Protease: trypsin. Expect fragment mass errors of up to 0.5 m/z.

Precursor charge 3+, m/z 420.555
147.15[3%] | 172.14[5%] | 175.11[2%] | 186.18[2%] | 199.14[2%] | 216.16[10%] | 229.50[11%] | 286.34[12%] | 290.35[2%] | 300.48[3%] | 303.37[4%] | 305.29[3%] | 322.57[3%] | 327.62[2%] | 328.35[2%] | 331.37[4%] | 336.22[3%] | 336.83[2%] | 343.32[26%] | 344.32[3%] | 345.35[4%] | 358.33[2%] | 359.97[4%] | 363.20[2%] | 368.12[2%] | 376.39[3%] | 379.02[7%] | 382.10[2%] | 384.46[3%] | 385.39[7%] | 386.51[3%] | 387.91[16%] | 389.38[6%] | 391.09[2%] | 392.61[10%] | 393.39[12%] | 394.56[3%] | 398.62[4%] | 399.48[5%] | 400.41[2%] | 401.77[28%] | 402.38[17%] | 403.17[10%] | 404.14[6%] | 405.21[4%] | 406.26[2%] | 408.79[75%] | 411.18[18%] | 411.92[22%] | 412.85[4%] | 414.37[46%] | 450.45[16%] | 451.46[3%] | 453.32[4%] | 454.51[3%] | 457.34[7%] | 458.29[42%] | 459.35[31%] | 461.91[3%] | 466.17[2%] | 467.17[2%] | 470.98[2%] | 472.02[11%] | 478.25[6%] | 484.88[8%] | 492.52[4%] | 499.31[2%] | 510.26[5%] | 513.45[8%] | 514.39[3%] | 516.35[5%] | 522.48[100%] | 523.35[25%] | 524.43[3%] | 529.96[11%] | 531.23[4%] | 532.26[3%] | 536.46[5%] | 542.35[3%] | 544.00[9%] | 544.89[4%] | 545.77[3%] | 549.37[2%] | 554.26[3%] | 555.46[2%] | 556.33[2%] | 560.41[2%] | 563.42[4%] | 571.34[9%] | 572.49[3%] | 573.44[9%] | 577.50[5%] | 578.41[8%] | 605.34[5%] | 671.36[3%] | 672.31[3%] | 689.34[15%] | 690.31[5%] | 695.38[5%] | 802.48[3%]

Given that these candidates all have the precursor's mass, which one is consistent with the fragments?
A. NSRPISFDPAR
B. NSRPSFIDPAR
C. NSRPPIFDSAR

NSRPSFIDPAR, candidate B. Matched b and y fragment ions: 16 for A, 19 for B and 7 for C.

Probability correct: 99%
What each peak is:
175.11 y1
286.34 y5^2
343.32 y3
358.33 b3
401.77 b7^2
450.45 b8-H2O^2
458.29 y4
529.96 y9^2
542.35 b5
571.34 y5
572.49 y5 isotope
573.44 y10^2
689.34 b6
690.31 b6 isotope
802.48 b7